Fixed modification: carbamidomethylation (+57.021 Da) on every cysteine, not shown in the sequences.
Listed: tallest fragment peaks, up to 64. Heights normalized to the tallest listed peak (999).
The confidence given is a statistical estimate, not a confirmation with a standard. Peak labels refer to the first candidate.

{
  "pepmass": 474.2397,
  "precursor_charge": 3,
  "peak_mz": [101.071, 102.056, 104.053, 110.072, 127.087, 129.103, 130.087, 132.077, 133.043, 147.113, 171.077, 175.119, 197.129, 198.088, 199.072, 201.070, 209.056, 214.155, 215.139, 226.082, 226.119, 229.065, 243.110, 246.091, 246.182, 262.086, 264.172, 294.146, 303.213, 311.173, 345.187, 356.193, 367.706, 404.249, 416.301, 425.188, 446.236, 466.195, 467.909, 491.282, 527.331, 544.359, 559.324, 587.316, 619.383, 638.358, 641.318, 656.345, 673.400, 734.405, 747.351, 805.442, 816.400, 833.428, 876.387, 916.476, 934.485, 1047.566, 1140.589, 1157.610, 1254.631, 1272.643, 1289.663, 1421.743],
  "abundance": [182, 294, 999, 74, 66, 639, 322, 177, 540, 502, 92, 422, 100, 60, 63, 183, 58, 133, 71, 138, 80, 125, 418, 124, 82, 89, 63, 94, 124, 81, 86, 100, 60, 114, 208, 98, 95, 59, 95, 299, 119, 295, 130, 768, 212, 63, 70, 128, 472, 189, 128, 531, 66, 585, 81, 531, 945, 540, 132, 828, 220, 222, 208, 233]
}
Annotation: 147.113 (y1), 246.182 (y2), 404.249 (y4), 491.282 (y5), 619.383 (y6), 734.405 (y7), 367.706 (y7(2+)), 805.442 (y8), 934.485 (y9), 1047.566 (y10), 1289.663 (y12), 246.091 (b2), 129.103 (y1-H2O), 130.087 (y1-NH3), 916.476 (y9-H2O), 1157.610 (y11-H2O), 1272.643 (y12-NH3), 229.065 (b2-NH3), 243.110 (int. NQ), 356.193 (int. NQI), 101.071 (immonium Q), 102.056 (immonium E), 104.053 (immonium M)
Proposed peptide: MNQIEADKSGTVK (very high)
Mods: none
Formula: C58H101N17O22S
Precursor error: -3.9 ppm
Matched intensity: 55%
Bonds covered: 11 of 12
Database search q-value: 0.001
Stretches of unproven order: G10-T11

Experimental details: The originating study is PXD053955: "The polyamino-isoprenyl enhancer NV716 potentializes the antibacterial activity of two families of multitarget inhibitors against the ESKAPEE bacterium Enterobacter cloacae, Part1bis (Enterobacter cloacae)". Source species: Enterobacter cloacae. Recorded for this sample: strain: ATCC 23355; material: cell lysate; extract: streptavidin enrichment of click-labelled proteins. Proteins were proteolysed with trypsin. The measurements were made on Q Exactive Plus. Peaks come from MaxQuant's processed lists, in which most multiply charged fragments are given as 1+.